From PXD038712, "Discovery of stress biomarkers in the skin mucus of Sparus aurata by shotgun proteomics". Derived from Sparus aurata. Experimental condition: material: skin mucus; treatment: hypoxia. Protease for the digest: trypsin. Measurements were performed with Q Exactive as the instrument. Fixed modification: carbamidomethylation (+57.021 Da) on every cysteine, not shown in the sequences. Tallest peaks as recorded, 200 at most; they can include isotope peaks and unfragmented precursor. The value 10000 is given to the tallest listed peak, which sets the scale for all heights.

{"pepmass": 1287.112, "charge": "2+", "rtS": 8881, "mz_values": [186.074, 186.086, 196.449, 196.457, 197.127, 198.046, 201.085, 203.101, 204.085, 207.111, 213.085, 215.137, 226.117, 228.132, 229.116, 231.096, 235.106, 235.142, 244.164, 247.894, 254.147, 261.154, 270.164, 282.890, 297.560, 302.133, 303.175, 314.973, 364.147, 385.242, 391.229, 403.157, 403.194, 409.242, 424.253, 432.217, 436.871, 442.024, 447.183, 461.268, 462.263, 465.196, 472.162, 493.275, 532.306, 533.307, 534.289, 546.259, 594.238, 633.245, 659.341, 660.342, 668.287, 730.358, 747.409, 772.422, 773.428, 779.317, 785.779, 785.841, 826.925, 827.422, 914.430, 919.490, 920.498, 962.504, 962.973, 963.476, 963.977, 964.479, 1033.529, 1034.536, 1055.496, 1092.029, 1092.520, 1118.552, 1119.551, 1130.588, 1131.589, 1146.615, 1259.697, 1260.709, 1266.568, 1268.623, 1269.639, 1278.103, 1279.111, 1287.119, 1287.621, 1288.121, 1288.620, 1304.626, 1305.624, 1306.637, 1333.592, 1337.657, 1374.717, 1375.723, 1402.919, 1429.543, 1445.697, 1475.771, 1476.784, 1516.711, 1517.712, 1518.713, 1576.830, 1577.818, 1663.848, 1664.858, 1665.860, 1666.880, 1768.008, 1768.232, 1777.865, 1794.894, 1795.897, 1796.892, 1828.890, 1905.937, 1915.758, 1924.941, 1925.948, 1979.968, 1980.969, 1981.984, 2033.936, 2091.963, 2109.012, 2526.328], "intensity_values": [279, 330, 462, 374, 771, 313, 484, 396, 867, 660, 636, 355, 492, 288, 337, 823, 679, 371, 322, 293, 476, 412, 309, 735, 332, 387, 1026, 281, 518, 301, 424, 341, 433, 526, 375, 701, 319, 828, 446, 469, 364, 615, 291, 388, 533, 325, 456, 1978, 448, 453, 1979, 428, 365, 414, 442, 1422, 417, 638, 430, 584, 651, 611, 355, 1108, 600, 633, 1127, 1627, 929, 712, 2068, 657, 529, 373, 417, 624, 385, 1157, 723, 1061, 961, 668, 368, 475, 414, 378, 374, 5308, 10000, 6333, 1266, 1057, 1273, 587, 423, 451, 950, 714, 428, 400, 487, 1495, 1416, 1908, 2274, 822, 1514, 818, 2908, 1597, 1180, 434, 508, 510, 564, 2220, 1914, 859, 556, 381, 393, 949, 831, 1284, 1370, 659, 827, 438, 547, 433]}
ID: YAETEGQMSTTDLLNFLLNEQR
Probability correct: 0.99
Modified residues: none | Share of listed intensity explained: 40% | Bond coverage: 18 of 21 | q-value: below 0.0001 | Source protein: Phosphoinositide phospholipase C (PLCD1, A0A671XDQ2) | Position in protein: 248-269 | Stretches of unproven order: Y1-A2, G6-Q7, Q21-R22
Peaks accounted for:
* 186.086 = internal-GQ
* 201.085 = internal-AE
* 203.101 = internal-TT
* 207.111 = a2
* 213.085 = internal-ET-H2O
* 228.132 = internal-LN
* 229.116 = internal-DL
* 231.096 = internal-ET
* 235.106 = b2
* 302.133 = internal-AET
* 303.175 = y2
* 364.147 = b3
* 432.217 = y3
* 447.183 = b4-H2O
* 465.196 = b4
* 546.259 = y4
* 594.238 = b5
* 633.245 = b6-H2O
* 659.341 = y5
* 660.342 = y5 13C
* 772.422 = y6
* 773.428 = y6 13C
* 779.317 = b7
* 919.490 = y7
* 920.498 = y7 13C
* 1033.529 = y8
* 1034.536 = y8 13C
* 1146.615 = y9
* 1259.697 = y10
* 1260.709 = y10 13C
* 1278.103 = p-H2O++
* 1374.717 = y11
* 1375.723 = y11 13C
* 1475.771 = y12
* 1476.784 = y12 13C
* 1576.830 = y13
* 1663.848 = y14
* 1664.858 = y14 13C
* 1665.860 = y14 13C2
* 1777.865 = y15-NH3
* 1794.894 = y15
* 1795.897 = y15 13C
* 1796.892 = y15 13C2
* 1905.937 = y16-NH3
* 1979.968 = y17
* 1980.969 = y17 13C
* 1981.984 = y17 13C2
* 2091.963 = y18-NH3
* 2109.012 = y18